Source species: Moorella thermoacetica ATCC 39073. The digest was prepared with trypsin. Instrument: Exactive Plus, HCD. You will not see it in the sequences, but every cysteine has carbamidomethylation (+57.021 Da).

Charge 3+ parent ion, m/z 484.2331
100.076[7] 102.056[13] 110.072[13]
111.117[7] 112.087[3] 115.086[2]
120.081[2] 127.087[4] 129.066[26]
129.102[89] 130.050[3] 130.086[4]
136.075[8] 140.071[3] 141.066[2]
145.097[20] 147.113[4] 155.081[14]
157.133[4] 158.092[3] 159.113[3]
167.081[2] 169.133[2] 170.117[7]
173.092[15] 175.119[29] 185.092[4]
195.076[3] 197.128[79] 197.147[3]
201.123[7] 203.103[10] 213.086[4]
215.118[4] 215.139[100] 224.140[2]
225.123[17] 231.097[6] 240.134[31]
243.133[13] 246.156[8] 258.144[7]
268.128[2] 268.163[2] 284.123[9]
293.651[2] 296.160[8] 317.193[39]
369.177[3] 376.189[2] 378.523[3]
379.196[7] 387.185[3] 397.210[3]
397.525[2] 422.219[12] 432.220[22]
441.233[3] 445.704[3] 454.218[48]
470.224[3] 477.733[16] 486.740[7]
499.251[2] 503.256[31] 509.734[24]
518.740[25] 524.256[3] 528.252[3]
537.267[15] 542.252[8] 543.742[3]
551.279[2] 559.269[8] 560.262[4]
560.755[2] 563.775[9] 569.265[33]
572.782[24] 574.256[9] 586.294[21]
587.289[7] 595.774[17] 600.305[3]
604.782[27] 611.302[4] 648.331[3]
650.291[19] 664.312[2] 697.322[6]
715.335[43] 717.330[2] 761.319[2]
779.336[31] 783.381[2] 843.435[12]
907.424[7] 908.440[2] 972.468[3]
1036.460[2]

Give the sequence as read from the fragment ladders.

The precursor's neutral mass is 1449.677 Da, given m/z 484.2331 and charge 3+.

Series: y; read from: C-terminus; start: water plus a proton (19.018):
y1 175.119: +156.101 = R
y2 246.156: +71.037 = A
y3 317.193: +71.037 = A
y4 432.220: +115.027 = D
y5 503.256: +71.036 = A
y6 650.291: +147.035 = M(+15.99)
y7 779.336: +129.045 = E
y8 907.424: +128.088 = K
From the final y ion to the full peptide (MH+): 543.26 = a stretch of undetermined residues

From these steps alone: <543.26>KEM[+15.9949]ADAAR.

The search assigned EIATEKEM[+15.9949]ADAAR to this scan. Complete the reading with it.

543.26: EIATE, 543.254 by calculation
Peptide mass: 1449.677 Da (calculated).

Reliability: 99%
Peak assignments:
y1 175.119
y2 246.156
y3 317.193
y4 432.220
y5 503.256
y6 650.291
y7 779.336
y8 907.424
y8²⁺ 454.218
y9²⁺ 518.740
y10²⁺ 569.265
y11²⁺ 604.782
b2 243.133
y1-NH3 158.092
y6-CH4SO 586.294
y7-CH4SO 715.335
y7-H2O 761.319
y8-CH4SO 843.435
y8-CH4SO²⁺ 422.219
y8-NH3²⁺ 445.704
y9-CH4SO 972.468
y9-CH4SO²⁺ 486.740
y9-H2O²⁺ 509.734
y10-CH4SO²⁺ 537.267
y10-H2O²⁺ 560.262
y10-NH3²⁺ 560.755
y11-CH4SO²⁺ 572.782
y11-H2O²⁺ 595.774
b2-H2O 225.123
b3-H2O 296.160
b4-H2O 397.210
b7-H2O 783.381
a1 102.056
a2 215.139
int. AT-CO 145.097
int. AT-H2O 155.081
int. AT 173.092
int. TE-CO 203.103
int. TE-H2O 213.086
int. TE 231.097
int. EK-H2O 240.134
int. EK 258.144
int. EKE-H2O 369.177
int. EKE 387.185
R-NH3 immonium 112.087